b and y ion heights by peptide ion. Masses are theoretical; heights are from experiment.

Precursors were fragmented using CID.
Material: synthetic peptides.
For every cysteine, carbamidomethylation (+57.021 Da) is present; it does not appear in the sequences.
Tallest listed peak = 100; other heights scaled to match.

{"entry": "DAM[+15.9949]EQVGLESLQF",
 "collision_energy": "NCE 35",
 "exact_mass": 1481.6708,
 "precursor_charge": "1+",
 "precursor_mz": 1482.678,
 "mz_values": [1317.599,1189.541,989.424,860.382,1076.456,793.409,690.276,892.477,1020.536,1296.614,747.298,1149.579,591.208,736.388,1367.651,623.304,494.261,463.149],
 "intensity_values": [100,97,89,36,34,19,18,16,7,6,4,4,4,3,2,1,1,1],
 "annotation": ["b12","b11","b9","b8","b10","y7","b6","y8","y9","y11","b7","y10","b5","y6","y12","y5","y4","b4"]}

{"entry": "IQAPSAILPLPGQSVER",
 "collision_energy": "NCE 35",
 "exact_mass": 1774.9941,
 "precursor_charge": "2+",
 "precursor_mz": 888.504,
 "mz_values": [982.532,1095.616,794.477,772.395,732.414,767.933,681.393,1004.614,1208.700,1463.822,568.309,1534.859,1279.737,313.187,675.342,1286.747,490.262,1601.890,1366.769,497.272,1472.847,618.321,831.962,891.530,1101.667,548.311,491.769,1373.779,403.230,304.162,1158.688,410.240,604.854],
 "intensity_values": [100,38,32,31,26,23,17,17,11,9,4,3,2,2,1,1,1,1,1,1,1,1,1,1,1,1,1,1,1,1,1,1,1],
 "annotation": ["y9","y10","b8","y7","y14^2","y15^2","b7","b10","y11","y14","b6","y15","y12","b3","y6","b13","y4","b16","y13","b5","b15","y5","y16^2","b9","b11","y10^2","y9^2","b14","y3","y2","b12","b4","y11^2"]}

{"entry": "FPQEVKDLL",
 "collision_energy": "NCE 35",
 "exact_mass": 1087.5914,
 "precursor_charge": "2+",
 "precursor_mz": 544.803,
 "mz_values": [471.269,479.256,844.420,844.477,601.298,488.308,422.714,422.742,716.419,587.376,957.504,245.128,245.186,729.393,502.230,373.187,941.530,360.213,294.192,365.200],
 "intensity_values": [100,77,23,23,18,17,14,14,12,11,10,10,10,9,9,4,3,1,1,1],
 "annotation": ["y8^2","b8^2","b7","y7","b5","y4","b7^2","y7^2","y6","y5","b8","b2","y2","b6","b4","b3","y8","y3","y5^2","b6^2"]}

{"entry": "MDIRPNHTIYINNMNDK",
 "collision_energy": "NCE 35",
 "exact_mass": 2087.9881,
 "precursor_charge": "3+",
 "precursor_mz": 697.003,
 "mz_values": [1011.456,483.235,621.266,621.308,539.777,735.309,848.393,1124.541,677.850,360.159,864.414,432.711,865.426,613.298,613.313,914.435,791.893,857.414,971.949,921.968,979.481,507.223,727.356,1225.588,376.183,506.232,681.827,787.375,965.462,262.140,562.774,1078.546,424.700,247.075,307.160,1241.609,311.137,368.158,1468.737,1354.694,254.115],
 "intensity_values": [100,62,50,50,46,45,38,29,25,13,11,10,9,9,9,9,8,8,7,5,5,5,4,4,4,4,3,3,3,3,2,2,2,2,1,1,1,1,1,1,1],
 "annotation": ["y8","b8^2","y5","b10^2","b9^2","y6","y7","y9","b11^2","b3","b7","b7^2","y14^2","y10^2","b5","b15^2","b13^2","b14^2","b16^2","y15^2","y16^2","y4","b6","y10","y3","y8^2","y11^2","y13^2","b8","y2","y9^2","b9","y7^2","b2","b5^2","b10","y5^2","y6^2","b12","b11","y4^2"]}

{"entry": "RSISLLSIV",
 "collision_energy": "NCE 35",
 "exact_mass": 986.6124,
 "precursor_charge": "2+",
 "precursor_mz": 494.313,
 "mz_values": [435.774,444.257,670.425,870.541,757.457,318.202,379.232,431.286,231.170,557.341,357.224,631.403,744.487,544.370,279.174,831.519,244.140],
 "intensity_values": [100,36,24,24,20,12,9,7,7,6,5,3,2,1,1,1,1],
 "annotation": ["b8^2","b4","b6","b8","b7","y3","b7^2","y4","y2","b5","b3","y6","y7","y5","b5^2","y8","b2"]}

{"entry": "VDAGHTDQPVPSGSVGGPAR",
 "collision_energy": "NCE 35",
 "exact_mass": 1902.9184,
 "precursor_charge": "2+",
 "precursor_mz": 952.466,
 "mz_values": [884.458,1080.580,1020.474,824.353,1208.638,696.295,1424.713,781.366,781.390,1323.665,480.220,457.252,809.900,581.268,700.374,921.406,983.527,902.932,1447.681,787.406,556.320,643.352,400.230,1729.814,1504.703,1561.724,1561.772,1204.559,1348.613,343.161,343.209,1117.527,1261.581,492.267,662.336,724.344,865.411,752.855,1618.793,712.860,442.733,286.140,674.810,1658.777,559.267,631.294,1689.830,1804.857],
 "intensity_values": [100,69,45,31,23,20,15,13,13,13,7,7,6,6,6,4,4,3,3,3,3,2,2,2,2,1,1,1,1,1,1,1,1,1,1,1,1,1,1,1,1,1,1,1,1,1,1,1],
 "annotation": ["y10","y12","b10","b8","y13","b7","y15","b17^2","y16^2","y14","b5","y5","y17^2","b6","y8","b9","y11","y19^2","b15","y9","y6","y7","y4","b19","b16","b17","y16","b12","b14","b4","y3","b11","b13","y11^2","y14^2","b15^2","b19^2","b16^2","y17","y15^2","y10^2","b3","b14^2","b18","b11^2","b13^2","y18","y19"]}

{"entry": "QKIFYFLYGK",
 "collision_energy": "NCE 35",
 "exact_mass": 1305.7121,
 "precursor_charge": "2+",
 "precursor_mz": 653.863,
 "mz_values": [1050.566,937.482,790.413,627.350,367.198,480.282,370.245,589.834,204.134,1160.614,580.811,517.313,940.529,525.787,1103.592,257.161,827.445,1178.661,680.377,395.710,552.300,469.245,414.226,340.692,314.179],
 "intensity_values": [100,95,58,49,25,25,23,11,9,8,7,7,7,7,6,6,4,2,2,2,2,1,1,1,1],
 "annotation": ["y8","y7","y6","y5","y3","y4","b3","y9^2","y2","b9","b9^2","b4","b7","y8^2","b8","b2","b6","y9","b5","y6^2","b8^2","y7^2","b6^2","b5^2","y5^2"]}

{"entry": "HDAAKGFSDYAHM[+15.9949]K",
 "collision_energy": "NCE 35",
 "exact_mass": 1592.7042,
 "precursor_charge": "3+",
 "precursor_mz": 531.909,
 "mz_values": [523.262,728.830,671.316,465.209,724.307,665.308,650.789,434.187,507.721,253.093,431.207,502.244,364.180,294.148,867.367,395.167,600.279,727.352,780.334,1071.456,407.696,582.259,546.741,390.671,580.284,324.130,333.157,290.646,814.384,929.411,536.232,216.107,1014.435,1163.512,262.135,198.087,1092.474,1199.551,1270.589],
 "intensity_values": [100,36,33,32,28,19,18,17,17,14,14,12,11,9,9,8,8,7,5,4,4,4,4,3,3,2,2,2,2,1,1,1,1,1,1,1,1,1,1],
 "annotation": ["b5","y13^2","y12^2","b9^2","b13^2","y5","b12^2","y7^2","y8^2","b2","y3","y4","b7^2","y2","y7","b4","y10^2","b7","y6","y9","b8^2","b11^2","b10^2","y6^2","b6","b3","y5^2","b6^2","b8","b9","y9^2","y3^2","y8","b11","b5^2","b4^2","b10","y10","y11"]}

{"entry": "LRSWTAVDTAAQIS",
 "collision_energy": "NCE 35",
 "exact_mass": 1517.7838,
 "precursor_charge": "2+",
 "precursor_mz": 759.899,
 "mz_values": [707.378,650.836,814.457,703.357,1101.569,1172.606,715.389,1300.664,543.304,644.352,705.341,929.484,586.807,1030.532,590.314,347.193,551.288,804.410,418.230,270.192,875.447,357.224,489.267,976.495,515.769,1249.606,1162.574,465.246,219.134],
 "intensity_values": [100,58,39,21,20,19,16,15,12,12,12,12,10,9,8,4,3,3,3,3,3,2,2,2,2,2,1,1,1],
 "annotation": ["b13^2","b12^2","b7","y13^2","b10","b11","b6","b12","b4","b5","y7","b8","b11^2","b9","y6","y3","b10^2","y8","y4","b2","y9","b3","y5","y10","b9^2","y12","y11","b8^2","y2"]}

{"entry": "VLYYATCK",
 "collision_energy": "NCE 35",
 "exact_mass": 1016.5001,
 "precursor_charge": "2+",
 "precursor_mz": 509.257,
 "mz_values": [805.355,642.292,213.160,479.228,376.223,403.181,408.191,610.324,539.286,918.439,459.723,307.143,871.402,711.371,147.113,321.649,240.118],
 "intensity_values": [100,27,24,12,11,10,7,4,4,3,2,1,1,1,1,1,1],
 "annotation": ["y6","y5","b2","y4","b3","y6^2","y3","b5","b4","y7","y7^2","y2","b7","b6","y1","y5^2","y4^2"]}

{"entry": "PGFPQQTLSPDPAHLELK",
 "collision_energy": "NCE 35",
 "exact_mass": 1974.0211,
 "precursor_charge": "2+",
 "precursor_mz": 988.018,
 "mz_values": [807.472,1168.563,837.446,956.484,1106.584,914.965,1019.552,858.423,1320.716,869.452,1219.668,939.491,655.320,639.382,389.239,1473.712,502.324,1586.796,922.499,910.981,756.367,710.420,527.261,1673.886,737.360,1336.653,1448.774,610.338,399.203,788.920,793.902,1715.839,302.150,1828.923,510.280,1053.536,1265.616,1576.833,1877.976],
 "intensity_values": [100,81,45,42,40,32,32,20,18,17,17,13,12,11,11,9,9,9,8,8,6,6,6,6,5,5,5,5,4,4,4,3,3,2,1,1,1,1,1],
 "annotation": ["y7","b11","y15^2","b9","y10","b17^2","y9","b16^2","y12","b8","y11","y17^2","b6","y5","y3","b14","y4","b15","y8","y16^2","b7","y6","b5","y15","b14^2","b13","y13","y11^2","b4","y14^2","b15^2","b16","b3","b17","y9^2","b10","b12","y14","y17"]}